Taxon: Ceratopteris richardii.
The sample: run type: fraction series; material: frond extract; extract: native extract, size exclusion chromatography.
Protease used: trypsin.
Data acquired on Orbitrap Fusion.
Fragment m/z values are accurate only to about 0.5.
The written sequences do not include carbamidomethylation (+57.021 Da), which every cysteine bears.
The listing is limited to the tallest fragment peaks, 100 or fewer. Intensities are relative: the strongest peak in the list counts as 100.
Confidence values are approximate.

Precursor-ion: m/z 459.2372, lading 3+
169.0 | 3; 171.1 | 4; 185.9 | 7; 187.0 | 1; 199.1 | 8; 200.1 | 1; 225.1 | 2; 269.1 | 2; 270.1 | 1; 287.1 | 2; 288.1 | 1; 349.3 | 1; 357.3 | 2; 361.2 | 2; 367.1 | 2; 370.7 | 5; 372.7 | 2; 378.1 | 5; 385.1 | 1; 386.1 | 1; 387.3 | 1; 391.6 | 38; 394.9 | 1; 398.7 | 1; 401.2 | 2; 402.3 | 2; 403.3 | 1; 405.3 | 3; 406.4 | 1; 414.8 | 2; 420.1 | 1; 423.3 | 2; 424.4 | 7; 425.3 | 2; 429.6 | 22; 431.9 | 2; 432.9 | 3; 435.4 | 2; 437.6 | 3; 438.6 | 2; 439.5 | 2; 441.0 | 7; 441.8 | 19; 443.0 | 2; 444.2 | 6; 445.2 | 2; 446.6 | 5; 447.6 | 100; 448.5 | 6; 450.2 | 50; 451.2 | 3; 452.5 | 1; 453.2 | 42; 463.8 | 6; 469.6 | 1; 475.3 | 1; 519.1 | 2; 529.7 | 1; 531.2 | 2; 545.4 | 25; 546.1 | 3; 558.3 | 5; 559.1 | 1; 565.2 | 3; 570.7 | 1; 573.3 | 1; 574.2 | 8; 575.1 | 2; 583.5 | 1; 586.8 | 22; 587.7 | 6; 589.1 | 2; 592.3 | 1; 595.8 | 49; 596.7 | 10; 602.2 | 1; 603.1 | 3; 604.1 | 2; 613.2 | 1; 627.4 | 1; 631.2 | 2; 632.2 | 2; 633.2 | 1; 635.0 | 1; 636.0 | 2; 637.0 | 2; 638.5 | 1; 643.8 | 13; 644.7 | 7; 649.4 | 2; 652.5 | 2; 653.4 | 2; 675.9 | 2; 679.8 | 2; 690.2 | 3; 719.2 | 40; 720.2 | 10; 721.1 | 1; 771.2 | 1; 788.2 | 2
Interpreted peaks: y_8++ = 370.7, y_10++ +SV = 463.8, y_11++ +Y = 545.4, y_12++ +T = 595.8, b_2+ +AN = 185.9, b_3+ +T = 287.1, b_4+ +Y = 450.2, y_12-H2O++ = 586.8, y_13-H2O++ = 643.8, parent-H2O+++ = 453.2, b_4+ M+1 = 451.2
Putative peptide: ANTYSVHGSALGAK, probability 0.98
Explained intensity: 34%
Taxon: Ceratopteris richardii